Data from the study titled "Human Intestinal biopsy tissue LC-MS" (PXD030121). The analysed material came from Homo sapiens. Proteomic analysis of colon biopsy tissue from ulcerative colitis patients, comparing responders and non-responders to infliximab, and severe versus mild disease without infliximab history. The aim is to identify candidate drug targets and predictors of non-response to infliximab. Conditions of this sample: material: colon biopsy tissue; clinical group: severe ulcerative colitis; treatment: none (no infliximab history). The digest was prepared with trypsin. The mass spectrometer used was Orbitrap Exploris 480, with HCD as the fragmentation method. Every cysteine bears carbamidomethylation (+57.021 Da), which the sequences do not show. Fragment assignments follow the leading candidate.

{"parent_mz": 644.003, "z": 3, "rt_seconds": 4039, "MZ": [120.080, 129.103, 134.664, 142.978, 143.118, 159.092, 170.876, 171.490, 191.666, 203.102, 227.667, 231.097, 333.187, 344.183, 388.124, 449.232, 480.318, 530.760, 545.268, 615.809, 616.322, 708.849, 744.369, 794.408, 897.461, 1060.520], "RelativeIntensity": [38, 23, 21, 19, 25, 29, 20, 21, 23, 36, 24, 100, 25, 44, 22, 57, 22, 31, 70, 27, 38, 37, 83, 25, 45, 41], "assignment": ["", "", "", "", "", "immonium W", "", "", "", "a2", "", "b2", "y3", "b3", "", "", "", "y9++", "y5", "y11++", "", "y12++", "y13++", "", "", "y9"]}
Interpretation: TELVAWAVSNWKPDSAR - 99%
Modifications: none
Molecular formula: C87H132N24O26
Backbone bonds with an ion: 8 of 16
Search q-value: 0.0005
Observed mass: 1928.987 Da